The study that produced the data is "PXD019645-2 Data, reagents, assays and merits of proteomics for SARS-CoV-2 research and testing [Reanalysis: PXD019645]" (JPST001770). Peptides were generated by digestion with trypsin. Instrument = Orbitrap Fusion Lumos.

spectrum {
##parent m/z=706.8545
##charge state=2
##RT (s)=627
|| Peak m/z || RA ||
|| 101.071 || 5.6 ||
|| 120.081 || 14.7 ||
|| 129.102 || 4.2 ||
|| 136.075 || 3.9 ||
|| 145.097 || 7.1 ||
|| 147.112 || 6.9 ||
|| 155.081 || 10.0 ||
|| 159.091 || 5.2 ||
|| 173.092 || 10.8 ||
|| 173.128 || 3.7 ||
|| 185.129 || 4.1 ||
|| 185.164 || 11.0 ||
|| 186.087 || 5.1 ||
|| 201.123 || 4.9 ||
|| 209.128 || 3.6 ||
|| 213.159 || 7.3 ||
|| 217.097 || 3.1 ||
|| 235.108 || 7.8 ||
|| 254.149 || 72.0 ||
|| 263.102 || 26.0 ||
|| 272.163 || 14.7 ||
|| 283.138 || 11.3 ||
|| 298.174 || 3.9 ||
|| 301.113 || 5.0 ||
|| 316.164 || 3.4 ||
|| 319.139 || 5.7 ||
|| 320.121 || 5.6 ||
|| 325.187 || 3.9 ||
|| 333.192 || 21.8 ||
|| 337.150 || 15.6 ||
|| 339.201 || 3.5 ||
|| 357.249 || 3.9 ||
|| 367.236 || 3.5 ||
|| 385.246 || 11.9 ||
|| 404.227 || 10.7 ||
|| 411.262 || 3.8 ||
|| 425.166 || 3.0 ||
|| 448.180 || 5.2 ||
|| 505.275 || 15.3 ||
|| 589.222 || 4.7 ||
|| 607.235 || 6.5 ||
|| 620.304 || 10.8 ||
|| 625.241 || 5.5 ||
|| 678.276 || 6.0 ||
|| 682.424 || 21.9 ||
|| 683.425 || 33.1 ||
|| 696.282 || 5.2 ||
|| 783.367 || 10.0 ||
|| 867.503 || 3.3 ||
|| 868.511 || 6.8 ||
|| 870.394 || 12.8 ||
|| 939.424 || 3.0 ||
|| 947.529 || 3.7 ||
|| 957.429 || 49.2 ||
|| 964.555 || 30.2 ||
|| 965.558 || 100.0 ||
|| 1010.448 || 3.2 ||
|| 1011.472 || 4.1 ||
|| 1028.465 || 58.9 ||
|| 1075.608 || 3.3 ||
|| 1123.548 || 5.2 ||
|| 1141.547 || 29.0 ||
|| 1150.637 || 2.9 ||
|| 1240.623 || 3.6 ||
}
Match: ATVLASSYDTAWK (almost certain)
Mods: none | Mass error: -2.8 ppm | Explained intensity: 53% | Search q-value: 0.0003 | Observed mass: 1411.694 Da | Residues the ladder does not order: A1-T2
Ion assignments:
- y1-H2O, 129.102
- Imm-Y, 136.075
- a2, 145.097
- y1, 147.112
- b2-H2O, 155.081
- Imm-W, 159.091
- b2, 173.092
- int. TV-CO, 173.128
- int. LA, 185.129
- int. VL-CO, 185.164
- int. TV, 201.123
- int. VL, 213.159
- b3-H2O, 254.149
- b3, 272.163
- y2-NH3, 316.164
- y2, 333.192
- a4, 357.249
- b4-H2O, 367.236
- b4, 385.246
- y3, 404.227
- y4, 505.275
- y5, 620.304
- y6, 783.367
- y7, 870.394
- y8-H2O, 939.424
- y8, 957.429
- y9-H2O, 1010.448
- y9, 1028.465
- y10-H2O, 1123.548
- y10, 1141.547
- y11, 1240.623